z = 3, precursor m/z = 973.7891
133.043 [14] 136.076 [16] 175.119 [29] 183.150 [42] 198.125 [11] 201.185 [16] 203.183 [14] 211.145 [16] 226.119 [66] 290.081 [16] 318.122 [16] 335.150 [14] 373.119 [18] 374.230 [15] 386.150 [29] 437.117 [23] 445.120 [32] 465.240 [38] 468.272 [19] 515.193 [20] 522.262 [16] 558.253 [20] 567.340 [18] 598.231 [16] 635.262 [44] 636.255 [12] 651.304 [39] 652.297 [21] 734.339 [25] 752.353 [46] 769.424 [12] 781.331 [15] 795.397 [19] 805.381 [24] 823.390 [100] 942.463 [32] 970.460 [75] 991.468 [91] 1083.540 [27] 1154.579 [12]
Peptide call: [+304.2054]-C[+57.0215]GETAFIAPQC[+57.0215]EM[+15.9949]IPIEW[+31.9898]VC[+57.0215]R
Certainty: 80%
Alternative assignments: [+304.2054]-C[+57.0215]GETAFIAP[+15.9949]QC[+57.0215]EMIPIEW[+31.9898]VC[+57.0215]R [5%]
Localization is not certain.
Annotation, taking the likeliest candidate: {"Imm-C(cam)": 133.043, "y1": 175.119, "int IP-CO": 183.150, "int PQ-CO": 198.125, "int IP": 211.145, "int PQ": 226.119, "int C[+57.0215]E": 290.081, "y2-NH3": 318.122, "y2": 335.150, "int PQC[+57.0215]": 386.150, "int C[+57.0215]EM[+15.9949]": 437.117, "b1": 465.240, "int PQC[+57.0215]E": 515.193, "b2": 522.262, "int PIEW[+31.9898]": 558.253, "y4-NH3": 635.262, "y4-NH3 iso1": 636.255, "b3": 651.304, "b3 iso1": 652.297, "b4-H2O": 734.339, "b4": 752.353, "y5": 781.331, "a5": 795.397, "b5-H2O": 805.381, "b5": 823.390, "a6": 942.463, "b6": 970.460, "y7": 991.468, "b7": 1083.540, "b8": 1154.579}

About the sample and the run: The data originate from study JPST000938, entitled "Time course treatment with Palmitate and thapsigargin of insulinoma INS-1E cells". This one is from Rattus rattus. Sample conditions: material: INS-1E insulinoma cells; strain: INS-1E. The sample was digested using trypsin. Peptides were fragmented with HCD and the spectra were recorded on LTQ Orbitrap Velos.